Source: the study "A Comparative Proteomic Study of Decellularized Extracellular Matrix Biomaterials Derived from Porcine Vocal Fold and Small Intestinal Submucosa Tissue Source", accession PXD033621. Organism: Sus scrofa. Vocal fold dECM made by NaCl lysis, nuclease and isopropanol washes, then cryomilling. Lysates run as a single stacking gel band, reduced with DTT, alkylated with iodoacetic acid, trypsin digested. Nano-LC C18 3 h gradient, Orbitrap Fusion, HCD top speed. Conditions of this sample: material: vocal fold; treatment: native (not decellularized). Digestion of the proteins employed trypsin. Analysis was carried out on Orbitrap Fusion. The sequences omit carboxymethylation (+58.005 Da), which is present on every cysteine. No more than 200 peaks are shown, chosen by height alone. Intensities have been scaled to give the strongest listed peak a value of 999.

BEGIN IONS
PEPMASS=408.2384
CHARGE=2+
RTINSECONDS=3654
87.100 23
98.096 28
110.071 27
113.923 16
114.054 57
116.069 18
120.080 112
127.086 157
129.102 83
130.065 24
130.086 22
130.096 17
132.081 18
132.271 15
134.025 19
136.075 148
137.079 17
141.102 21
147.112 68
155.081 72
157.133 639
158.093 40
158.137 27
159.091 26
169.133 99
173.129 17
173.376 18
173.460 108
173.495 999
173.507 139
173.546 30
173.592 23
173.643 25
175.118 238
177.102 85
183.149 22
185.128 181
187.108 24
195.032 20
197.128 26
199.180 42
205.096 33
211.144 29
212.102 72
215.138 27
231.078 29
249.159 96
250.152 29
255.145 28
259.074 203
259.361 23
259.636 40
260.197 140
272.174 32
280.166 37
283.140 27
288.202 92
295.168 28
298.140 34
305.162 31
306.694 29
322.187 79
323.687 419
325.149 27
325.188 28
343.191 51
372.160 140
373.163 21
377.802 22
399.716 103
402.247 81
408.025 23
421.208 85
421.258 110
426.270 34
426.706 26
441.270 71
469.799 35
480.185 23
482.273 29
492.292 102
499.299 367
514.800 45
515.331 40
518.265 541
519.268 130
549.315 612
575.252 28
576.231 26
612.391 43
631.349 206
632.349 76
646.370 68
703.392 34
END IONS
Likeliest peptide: AIIPCIK
Confidence: about even
Competing matches: AILPCIK (about even)
Leucine and isoleucine cannot be told apart here.
Neutral mass: 814.462 Da
Identified fragments for the first candidate: 129.102 (y1-H2O) | 130.086 (y1-NH3) | 147.112 (y1) | 157.133 (a2) | 158.137 (a2+i) | 185.128 (b2) | 259.636 (y4(2+)) | 260.197 (y2) | 372.160 (int IPC) | 373.163 (int IPC+i) | 421.208 (y3) | 518.265 (y4) | 519.268 (y4+i) | 631.349 (y5) | 632.349 (y5+i)